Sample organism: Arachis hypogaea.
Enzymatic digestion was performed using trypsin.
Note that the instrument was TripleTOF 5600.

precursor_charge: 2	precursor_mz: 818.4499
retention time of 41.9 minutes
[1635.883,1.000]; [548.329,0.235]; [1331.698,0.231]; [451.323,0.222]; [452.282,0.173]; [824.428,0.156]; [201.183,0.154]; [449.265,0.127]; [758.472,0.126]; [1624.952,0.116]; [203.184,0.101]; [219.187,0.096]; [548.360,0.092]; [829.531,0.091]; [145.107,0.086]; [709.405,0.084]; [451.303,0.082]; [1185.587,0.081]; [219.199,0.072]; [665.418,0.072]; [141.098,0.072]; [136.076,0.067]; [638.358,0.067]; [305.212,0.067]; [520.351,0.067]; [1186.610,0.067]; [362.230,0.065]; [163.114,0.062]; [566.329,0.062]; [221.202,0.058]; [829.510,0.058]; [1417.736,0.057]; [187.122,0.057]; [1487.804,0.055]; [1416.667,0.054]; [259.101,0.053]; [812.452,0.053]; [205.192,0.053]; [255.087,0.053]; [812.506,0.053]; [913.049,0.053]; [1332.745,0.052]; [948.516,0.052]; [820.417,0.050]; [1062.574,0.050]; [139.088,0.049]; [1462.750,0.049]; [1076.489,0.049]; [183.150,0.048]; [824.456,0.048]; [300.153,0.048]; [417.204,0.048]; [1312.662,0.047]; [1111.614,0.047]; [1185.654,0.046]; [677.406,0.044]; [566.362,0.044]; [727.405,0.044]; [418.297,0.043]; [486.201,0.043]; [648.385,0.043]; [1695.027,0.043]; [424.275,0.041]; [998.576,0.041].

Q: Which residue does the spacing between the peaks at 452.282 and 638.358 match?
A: The spacing of 186.076 matches tryptophan (W), whose residue mass is 186.079.

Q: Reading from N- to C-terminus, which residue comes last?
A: Lysine [K].

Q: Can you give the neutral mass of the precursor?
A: M = (m/z − 1.00728) × 2 = 1634.885 Da.

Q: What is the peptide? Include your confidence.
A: [iTRAQ8plex]-FWADFVDK[iTRAQ8plex], 95%

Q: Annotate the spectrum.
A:
ion	m/z
cleaved tag	305.212
y1	451.323
b1	452.282
y2-H2O	548.329
b2	638.358
y3-NH3	648.385
y3	665.418
b3	709.405
b4	824.428
b7	1185.587

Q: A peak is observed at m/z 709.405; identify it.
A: At m/z 709.405: b3, corresponding to the first 3 residues (FWA), charge 1+.

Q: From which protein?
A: Glutathione S-transferase (Ahy_A07g036946, A0A445CHF7), residues 97 to 104 (shared; other genes: 1).

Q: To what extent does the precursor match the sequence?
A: Expected m/z 818.4532; deviation -4.0 ppm.